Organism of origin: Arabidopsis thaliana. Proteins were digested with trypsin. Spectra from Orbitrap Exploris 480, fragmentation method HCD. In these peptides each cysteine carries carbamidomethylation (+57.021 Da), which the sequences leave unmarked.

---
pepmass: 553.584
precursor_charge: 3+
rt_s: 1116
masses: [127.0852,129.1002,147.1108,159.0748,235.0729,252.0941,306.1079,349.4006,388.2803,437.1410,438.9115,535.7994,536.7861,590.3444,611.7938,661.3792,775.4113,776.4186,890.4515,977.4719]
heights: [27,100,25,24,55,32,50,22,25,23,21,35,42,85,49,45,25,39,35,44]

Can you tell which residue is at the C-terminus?
Lysine, symbol K.

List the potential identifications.
M[+15.9949]SAMSSASDNASDLKK [0.98]

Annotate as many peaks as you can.
147.1108 y1, 388.2803 y3, 590.3444 y5, 661.3792 y6, 775.4113 y7, 890.4515 y8, 977.4719 y9, 611.7938 y12++, 235.0729 b2, 306.1079 b3, 437.1410 b4, 129.1002 y1-H2O, 159.0748 internal SA

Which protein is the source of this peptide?
ATP synthase gamma chain 1, chloroplastic (ATPC1, Q01908), residues 329 to 344 (other genes whose proteins hold it: 2).

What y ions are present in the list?
y1, y3, y5, y6, y7, y8, y9 and y12.

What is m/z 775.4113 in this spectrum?
Peak m/z 775.4113 -> y7: the last 7 residues (NASDLKK), charge 1+.